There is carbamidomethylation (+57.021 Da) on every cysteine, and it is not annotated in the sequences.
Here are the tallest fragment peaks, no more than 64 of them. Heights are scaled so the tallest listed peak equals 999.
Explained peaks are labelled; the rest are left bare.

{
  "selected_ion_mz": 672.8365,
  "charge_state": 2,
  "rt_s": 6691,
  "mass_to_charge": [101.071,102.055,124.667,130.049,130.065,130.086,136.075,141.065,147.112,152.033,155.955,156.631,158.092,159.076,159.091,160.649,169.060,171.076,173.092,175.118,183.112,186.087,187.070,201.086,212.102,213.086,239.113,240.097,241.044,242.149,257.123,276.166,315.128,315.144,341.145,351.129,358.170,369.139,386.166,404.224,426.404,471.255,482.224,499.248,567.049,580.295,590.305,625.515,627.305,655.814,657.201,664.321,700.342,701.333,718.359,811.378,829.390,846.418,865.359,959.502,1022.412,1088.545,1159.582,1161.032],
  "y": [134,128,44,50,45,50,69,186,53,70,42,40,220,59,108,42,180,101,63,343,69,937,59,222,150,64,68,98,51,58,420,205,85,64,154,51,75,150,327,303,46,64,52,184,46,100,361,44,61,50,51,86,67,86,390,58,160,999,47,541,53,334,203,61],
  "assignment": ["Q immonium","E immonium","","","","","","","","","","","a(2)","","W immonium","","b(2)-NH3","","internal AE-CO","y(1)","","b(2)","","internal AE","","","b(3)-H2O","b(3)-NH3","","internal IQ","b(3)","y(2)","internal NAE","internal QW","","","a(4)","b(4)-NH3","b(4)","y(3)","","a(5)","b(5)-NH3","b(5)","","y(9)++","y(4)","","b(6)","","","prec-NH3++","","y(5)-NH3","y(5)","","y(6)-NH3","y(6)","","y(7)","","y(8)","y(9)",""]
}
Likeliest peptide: ANAEIQQWQTR
Estimated confidence: 99%
Molecular formula: C57H89N19O19
Calculated monoisotopic mass: 1343.6582 Da
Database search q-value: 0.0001
Measured neutral mass: 1343.658 Da
Stretches of unproven order: A1-N2

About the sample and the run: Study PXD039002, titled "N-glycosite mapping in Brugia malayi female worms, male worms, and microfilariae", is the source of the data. In terms of species, the sample is from Brugia malayi. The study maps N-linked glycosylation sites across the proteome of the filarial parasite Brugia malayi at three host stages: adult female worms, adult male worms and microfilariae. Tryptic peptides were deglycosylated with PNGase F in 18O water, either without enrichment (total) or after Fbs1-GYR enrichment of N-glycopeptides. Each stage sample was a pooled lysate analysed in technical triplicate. Enzyme used for proteolysis: trypsin. Measurements were performed with Q Exactive as the instrument.